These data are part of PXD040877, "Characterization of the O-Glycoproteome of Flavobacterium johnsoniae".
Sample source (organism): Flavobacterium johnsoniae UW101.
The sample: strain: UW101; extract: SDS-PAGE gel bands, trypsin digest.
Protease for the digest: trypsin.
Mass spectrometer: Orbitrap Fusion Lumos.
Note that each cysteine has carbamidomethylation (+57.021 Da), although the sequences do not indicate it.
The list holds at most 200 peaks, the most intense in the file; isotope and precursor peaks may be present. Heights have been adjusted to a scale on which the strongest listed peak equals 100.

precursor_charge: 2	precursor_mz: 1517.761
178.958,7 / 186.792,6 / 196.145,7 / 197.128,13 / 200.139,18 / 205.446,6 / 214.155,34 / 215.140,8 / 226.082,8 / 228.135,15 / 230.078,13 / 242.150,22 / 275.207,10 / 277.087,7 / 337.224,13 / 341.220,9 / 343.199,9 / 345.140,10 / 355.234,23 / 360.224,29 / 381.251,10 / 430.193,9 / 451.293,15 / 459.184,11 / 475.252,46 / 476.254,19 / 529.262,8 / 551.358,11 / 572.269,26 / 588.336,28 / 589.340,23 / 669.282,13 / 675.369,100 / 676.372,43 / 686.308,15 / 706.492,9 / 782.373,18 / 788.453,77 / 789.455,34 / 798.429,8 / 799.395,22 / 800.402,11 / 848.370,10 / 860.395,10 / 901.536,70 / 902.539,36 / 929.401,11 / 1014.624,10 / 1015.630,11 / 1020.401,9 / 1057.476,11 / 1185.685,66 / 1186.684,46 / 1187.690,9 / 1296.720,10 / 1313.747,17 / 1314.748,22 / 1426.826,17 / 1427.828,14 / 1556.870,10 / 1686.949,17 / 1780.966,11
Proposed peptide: NITNENLM[Oxidation]QYQNELQGNIILSIDNVK
Confidence: secure
Other possibilities: none close
PTMs: oxidation on M8 | Formula: C129H212N36O46S | Intensity explained: 80% | Bond coverage: 14 of 25 | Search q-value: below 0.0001 | Protein: Peptidase, subfamily S1B unassigned peptidases (Fjoh_0019, A5FP10) | Position in protein: 405-430 | Order taken from the database: N1-I2, T3-E5, M8-E13, G16-N17, N24-K26
Fragment ions: 675.37 -> y6; 788.45 -> y7; 901.54 -> y8; 1185.69 -> y11; 475.25 -> y4; 1186.68 -> y11 isotope; 676.37 -> y6 isotope; 902.54 -> y8 isotope; 789.46 -> y7 isotope; 214.16 -> LQ-CO internal; 360.22 -> y3; 588.34 -> y5; 572.27 -> b5; 242.15 -> LQ internal; 799.40 -> b7; 1314.75 -> y12 isotope; 476.25 -> y4 isotope; 782.37 -> b7-NH3; 200.14 -> a2; 1426.83 -> y13; 1313.75 -> y12; 686.31 -> b6; 228.14 -> b2; 1427.83 -> y13 isotope; 230.08 -> DN internal; 197.13 -> IT-H2O internal; 669.28 -> b6-NH3; 800.40 -> b7 isotope; 929.40 -> b8-NH3; 459.18 -> TNEN internal; 1015.63 -> y9 isotope; 1014.62 -> y9; 345.14 -> TNE internal; 1296.72 -> y12-NH3; 343.20 -> y3-NH3; 1187.69 -> y11 2nd isotope; 430.19 -> SIDN internal; 341.22 -> NII internal; 215.14 -> IT internal